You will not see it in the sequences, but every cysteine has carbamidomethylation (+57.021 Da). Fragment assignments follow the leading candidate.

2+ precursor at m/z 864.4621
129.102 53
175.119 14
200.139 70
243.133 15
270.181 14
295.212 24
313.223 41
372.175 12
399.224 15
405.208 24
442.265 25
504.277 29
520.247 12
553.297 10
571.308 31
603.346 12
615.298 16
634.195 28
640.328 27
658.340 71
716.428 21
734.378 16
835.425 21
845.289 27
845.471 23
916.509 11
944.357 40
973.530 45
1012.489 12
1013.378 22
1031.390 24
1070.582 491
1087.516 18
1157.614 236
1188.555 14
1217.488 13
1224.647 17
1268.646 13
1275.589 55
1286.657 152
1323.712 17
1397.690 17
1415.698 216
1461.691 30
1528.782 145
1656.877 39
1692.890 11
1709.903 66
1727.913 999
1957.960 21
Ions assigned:
175.119: y1
200.139: b2
243.133: int. IE
295.212: b3-18
313.223: b3
372.175: int. IEE
405.208: y3
442.265: b4
504.277: y4
553.297: b5-18
571.308: b5
603.346: y5
640.328: b6-18
658.340: b6
716.428: y6
845.471: y7
916.509: y8
973.530: y9
1012.489: b10
1070.582: y10
1157.614: y11
1224.647: b12
1268.646: y12-18
1286.657: y12
1323.712: b13
1397.690: y13-18
1415.698: y13
1528.782: y14
1656.877: y15
1727.913: p
Candidates, best first:
  AKIEESPGAELVVTER, confident, 99%
Formula: C74H126N20O27; Monoisotopic mass: 1726.9101 Da; Matched intensity: 85%; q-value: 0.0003; Protein: Programmed cell death protein 1 (Pdcd1, Q02242); Position in protein: 132-147; Protein's organism: Mus musculus; Residues whose order the peaks leave open: T14-E15

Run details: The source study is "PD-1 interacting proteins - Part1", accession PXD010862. Sampled organism(s): Mus musculus. Conditions of this sample: material: CD4+ effector T cells; extract: Strep-Tactin affinity purification of PD-1 complexes. The peptides come from proteins digested with trypsin. MS/MS acquired on Orbitrap Fusion Lumos. The peak lists were processed by MaxQuant, which moves fragments of known charge to their 1+ m/z.